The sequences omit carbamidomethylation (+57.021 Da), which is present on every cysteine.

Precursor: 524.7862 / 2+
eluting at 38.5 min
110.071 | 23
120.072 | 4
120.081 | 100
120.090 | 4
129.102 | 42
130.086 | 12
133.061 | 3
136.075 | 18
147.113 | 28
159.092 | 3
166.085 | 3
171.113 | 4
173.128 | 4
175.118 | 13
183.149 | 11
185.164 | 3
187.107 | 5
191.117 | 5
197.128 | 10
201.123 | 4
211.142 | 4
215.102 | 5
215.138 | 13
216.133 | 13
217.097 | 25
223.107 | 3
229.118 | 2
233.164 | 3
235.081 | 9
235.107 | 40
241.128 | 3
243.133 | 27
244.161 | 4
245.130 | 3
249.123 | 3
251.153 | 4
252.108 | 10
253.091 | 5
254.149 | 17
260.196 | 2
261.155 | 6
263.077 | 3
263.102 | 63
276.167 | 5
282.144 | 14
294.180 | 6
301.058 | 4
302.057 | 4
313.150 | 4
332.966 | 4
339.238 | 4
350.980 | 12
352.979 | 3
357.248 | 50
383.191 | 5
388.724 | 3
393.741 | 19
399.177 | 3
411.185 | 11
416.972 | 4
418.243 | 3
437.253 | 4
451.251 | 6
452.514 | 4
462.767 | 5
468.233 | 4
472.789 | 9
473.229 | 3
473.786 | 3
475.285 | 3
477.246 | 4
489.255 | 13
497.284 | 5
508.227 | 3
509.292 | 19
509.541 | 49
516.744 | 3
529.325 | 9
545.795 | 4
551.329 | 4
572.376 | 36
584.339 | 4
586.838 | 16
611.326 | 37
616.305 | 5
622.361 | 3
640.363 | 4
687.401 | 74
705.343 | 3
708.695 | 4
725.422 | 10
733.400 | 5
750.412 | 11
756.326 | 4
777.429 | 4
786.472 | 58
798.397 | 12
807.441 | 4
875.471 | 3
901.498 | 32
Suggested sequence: FDVDSKPLK (prob. 0.99)
Mods: none
Share of listed intensity explained: 50%
Backbone bonds with an ion: 7 of 8
Protein match: Ubl carboxyl-terminal hydrolase 18 (USP18, Q9UMW8)
Position in protein: 199-207
Measured neutral mass: 1047.558 Da
Order not shown by the fragments: S5-K6
Assigned peaks:
y1	147.113
y2	260.196
y3	357.248
y5	572.376
y6	687.401
y7	786.472
y7++	393.741
y8	901.498
y8++	451.251
b2	263.102
y1-H2O	129.102
y1-NH3	130.086
y3-H2O	339.238
a2	235.107
int. PL-CO	183.149
int. DV-CO	187.107
int. PL	211.142
int. DV	215.102
int. SK	216.133
Imm-F	120.081

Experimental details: The sample was obtained from Homo sapiens. Frag. method: HCD.